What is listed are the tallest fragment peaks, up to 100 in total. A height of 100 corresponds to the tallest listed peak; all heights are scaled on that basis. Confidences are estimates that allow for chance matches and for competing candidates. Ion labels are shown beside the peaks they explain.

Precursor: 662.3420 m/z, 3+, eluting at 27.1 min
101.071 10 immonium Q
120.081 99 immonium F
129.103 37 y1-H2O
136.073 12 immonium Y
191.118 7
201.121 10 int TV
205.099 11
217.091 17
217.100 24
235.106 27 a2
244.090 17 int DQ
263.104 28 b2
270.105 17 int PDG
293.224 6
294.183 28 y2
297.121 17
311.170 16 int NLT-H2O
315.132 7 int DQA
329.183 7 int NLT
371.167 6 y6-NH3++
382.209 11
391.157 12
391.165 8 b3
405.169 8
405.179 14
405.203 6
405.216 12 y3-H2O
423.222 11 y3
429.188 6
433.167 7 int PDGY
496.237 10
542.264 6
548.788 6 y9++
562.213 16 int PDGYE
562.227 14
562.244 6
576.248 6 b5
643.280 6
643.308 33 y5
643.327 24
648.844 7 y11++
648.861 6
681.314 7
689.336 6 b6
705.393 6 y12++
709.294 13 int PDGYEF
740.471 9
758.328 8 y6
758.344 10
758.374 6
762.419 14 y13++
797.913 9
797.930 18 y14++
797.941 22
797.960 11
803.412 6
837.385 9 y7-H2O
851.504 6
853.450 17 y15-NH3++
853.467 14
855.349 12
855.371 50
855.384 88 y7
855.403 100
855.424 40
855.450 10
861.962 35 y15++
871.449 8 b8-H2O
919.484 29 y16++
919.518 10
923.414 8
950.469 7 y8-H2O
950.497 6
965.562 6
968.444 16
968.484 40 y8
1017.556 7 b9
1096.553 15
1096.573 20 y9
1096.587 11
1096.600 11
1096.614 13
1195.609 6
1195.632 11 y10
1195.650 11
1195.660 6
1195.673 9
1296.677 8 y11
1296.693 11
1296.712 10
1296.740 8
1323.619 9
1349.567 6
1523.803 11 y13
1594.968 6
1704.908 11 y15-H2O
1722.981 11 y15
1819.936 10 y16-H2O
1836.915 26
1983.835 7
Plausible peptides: {"FDQANLTVKLPDGYEFK": "firm, 99%"}
Modifications: none
Molecular formula: C92H137N21O28
Calculated monoisotopic mass: 1983.9942 Da
Intensity explained: 53%
Bonds covered: 14 of 16
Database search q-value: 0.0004
Species: Homo sapiens

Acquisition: In terms of species, the sample is from Homo sapiens. Experimental condition: run type: fraction series; strain: IHW09060; material: HLA-homozygous B lymphoblastoid cells; medium: RPMI with 15% fetal bovine serum and sodium pyruvate; extract: HLA-DQ-bound peptides (SPVL3 antibody affinity eluate); fraction: RP-HPLC fraction 23. Which protease was used? None; the peptides were measured undigested. Spectrometer: TripleTOF 5600.